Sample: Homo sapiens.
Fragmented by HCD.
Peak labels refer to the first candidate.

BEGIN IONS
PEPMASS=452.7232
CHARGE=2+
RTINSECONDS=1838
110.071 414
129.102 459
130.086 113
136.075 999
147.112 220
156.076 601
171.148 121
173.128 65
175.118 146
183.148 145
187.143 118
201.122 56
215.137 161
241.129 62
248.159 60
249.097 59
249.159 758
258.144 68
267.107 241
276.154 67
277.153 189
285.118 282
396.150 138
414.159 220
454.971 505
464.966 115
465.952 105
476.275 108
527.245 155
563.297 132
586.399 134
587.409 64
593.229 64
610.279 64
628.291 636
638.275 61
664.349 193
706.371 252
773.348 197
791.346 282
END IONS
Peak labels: 110.071 (imm. H), 136.075 (imm. Y), 156.076 (y1), 187.143 (int. TL-CO), 215.137 (int. TL), 249.159 (a2), 267.107 (y2-H2O), 277.153 (b2), 285.118 (y2), 396.150 (y3-H2O), 414.159 (y3), 527.245 (y4), 610.279 (y5-H2O), 628.291 (y5), 773.348 (y6-H2O), 791.346 (y6)
Sequence: IYTLEEH
Probability: 0.50
Lower-ranked matches: LYTLEEH [0.50]
These differ only by I and L, which have the same mass.
Observed mass: 903.432 Da